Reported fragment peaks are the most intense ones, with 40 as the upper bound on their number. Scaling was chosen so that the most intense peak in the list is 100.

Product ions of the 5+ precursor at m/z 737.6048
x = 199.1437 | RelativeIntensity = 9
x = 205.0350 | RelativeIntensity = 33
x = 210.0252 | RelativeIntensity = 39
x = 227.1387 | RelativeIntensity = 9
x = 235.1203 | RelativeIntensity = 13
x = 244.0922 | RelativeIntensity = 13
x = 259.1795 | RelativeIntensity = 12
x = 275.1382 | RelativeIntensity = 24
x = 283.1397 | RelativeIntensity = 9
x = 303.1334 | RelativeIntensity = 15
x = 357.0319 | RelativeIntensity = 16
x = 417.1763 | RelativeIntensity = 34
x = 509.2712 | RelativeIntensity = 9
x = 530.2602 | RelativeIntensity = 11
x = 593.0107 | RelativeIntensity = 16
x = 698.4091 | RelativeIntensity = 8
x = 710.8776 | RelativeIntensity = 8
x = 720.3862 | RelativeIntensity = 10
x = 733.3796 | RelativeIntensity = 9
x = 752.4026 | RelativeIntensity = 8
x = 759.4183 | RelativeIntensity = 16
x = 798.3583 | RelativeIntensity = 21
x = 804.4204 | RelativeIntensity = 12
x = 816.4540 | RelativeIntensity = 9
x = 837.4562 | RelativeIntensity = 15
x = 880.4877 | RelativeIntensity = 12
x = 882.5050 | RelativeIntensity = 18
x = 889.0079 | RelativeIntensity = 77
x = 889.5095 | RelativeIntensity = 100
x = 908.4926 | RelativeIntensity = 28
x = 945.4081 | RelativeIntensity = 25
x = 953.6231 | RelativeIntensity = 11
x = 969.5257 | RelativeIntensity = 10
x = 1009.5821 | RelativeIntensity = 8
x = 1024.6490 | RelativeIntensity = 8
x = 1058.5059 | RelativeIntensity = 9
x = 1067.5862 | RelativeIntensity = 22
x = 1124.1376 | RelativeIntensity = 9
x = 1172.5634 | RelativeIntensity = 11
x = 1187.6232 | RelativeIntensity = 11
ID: GVPHLFSVALSDNTLDQLPANVFSHAPLRDLVLK (prob. 0.60)
Explained peaks:
x = 199.1437 | RelativeIntensity = 9 | ion = unknown
x = 205.0350 | RelativeIntensity = 33 | ion = unknown
x = 210.0252 | RelativeIntensity = 39 | ion = unknown
x = 227.1387 | RelativeIntensity = 9 | ion = unknown
x = 235.1203 | RelativeIntensity = 13 | ion = unknown
x = 244.0922 | RelativeIntensity = 13 | ion = unknown
x = 259.1795 | RelativeIntensity = 12 | ion = unknown
x = 275.1382 | RelativeIntensity = 24 | ion = unknown
x = 283.1397 | RelativeIntensity = 9 | ion = internal-PAN
x = 303.1334 | RelativeIntensity = 15 | ion = unknown
x = 357.0319 | RelativeIntensity = 16 | ion = unknown
x = 417.1763 | RelativeIntensity = 34 | ion = unknown
x = 509.2712 | RelativeIntensity = 9 | ion = unknown
x = 530.2602 | RelativeIntensity = 11 | ion = unknown
x = 593.0107 | RelativeIntensity = 16 | ion = y16 3+
x = 698.4091 | RelativeIntensity = 8 | ion = y12 2+
x = 710.8776 | RelativeIntensity = 8 | ion = b14-H2O 2+
x = 720.3862 | RelativeIntensity = 10 | ion = b7-H2O
x = 733.3796 | RelativeIntensity = 9 | ion = unknown
x = 752.4026 | RelativeIntensity = 8 | ion = unknown
x = 759.4183 | RelativeIntensity = 16 | ion = unknown
x = 798.3583 | RelativeIntensity = 21 | ion = unknown
x = 804.4204 | RelativeIntensity = 12 | ion = unknown
x = 816.4540 | RelativeIntensity = 9 | ion = unknown
x = 837.4562 | RelativeIntensity = 15 | ion = b8
x = 880.4877 | RelativeIntensity = 12 | ion = y16-NH3 2+
x = 882.5050 | RelativeIntensity = 18 | ion = unknown
x = 889.0079 | RelativeIntensity = 77 | ion = y16 2+
x = 889.5095 | RelativeIntensity = 100 | ion = y16 2+ iso1
x = 908.4926 | RelativeIntensity = 28 | ion = b9
x = 945.4081 | RelativeIntensity = 25 | ion = unknown
x = 953.6231 | RelativeIntensity = 11 | ion = y8
x = 969.5257 | RelativeIntensity = 10 | ion = unknown
x = 1009.5821 | RelativeIntensity = 8 | ion = y18 2+
x = 1024.6490 | RelativeIntensity = 8 | ion = y9
x = 1058.5059 | RelativeIntensity = 9 | ion = unknown
x = 1067.5862 | RelativeIntensity = 22 | ion = unknown
x = 1124.1376 | RelativeIntensity = 9 | ion = unknown
x = 1172.5634 | RelativeIntensity = 11 | ion = unknown
x = 1187.6232 | RelativeIntensity = 11 | ion = unknown

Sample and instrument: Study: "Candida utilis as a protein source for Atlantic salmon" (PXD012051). The specimen is from Salmo salar. Conditions of this sample: material: blood plasma. The digest was prepared with trypsin. What were the spectra measured on? Q Exactive.